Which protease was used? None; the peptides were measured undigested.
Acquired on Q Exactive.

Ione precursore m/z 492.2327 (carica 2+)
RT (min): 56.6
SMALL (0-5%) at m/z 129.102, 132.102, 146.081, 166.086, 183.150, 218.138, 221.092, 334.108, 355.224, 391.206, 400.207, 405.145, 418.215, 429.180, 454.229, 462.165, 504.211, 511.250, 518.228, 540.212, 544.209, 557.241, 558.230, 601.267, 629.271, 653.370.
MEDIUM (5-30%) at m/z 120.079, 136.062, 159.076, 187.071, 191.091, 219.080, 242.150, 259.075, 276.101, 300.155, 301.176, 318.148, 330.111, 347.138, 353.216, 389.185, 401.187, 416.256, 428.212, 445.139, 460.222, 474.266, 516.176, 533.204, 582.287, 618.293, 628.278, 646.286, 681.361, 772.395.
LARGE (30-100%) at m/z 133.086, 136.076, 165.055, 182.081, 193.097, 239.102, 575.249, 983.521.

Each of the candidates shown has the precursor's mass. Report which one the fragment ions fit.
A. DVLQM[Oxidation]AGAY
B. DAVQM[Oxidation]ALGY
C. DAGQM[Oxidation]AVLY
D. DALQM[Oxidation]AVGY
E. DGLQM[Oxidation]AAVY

D: DALQM[Oxidation]AVGY. Count the b and y ions that match: 1 for A, 3 for B, 2 for C, 7 for D and 1 for E.

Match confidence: confident
Assigned peaks: Y immonium = 136.076, a2 = 159.076, y1 = 182.081, b2 = 187.071, internal M[Oxidation]A = 219.080, y2-H2O = 221.092, y2 = 239.102, internal LQ = 242.150, internal QM[Oxidation] = 276.101, b3 = 300.155, internal M[Oxidation]AV = 318.148, internal QM[Oxidation]A = 347.138, internal LQM[Oxidation] = 389.185, b4 = 428.212, internal ALQM[Oxidation] = 460.222, b5-CH4SO = 511.250, b5-H2O = 557.241, b5 = 575.249, b6-CH4SO = 582.287, a6 = 618.293, b6-H2O = 628.278, b6 = 646.286, b7-CH4SO = 681.361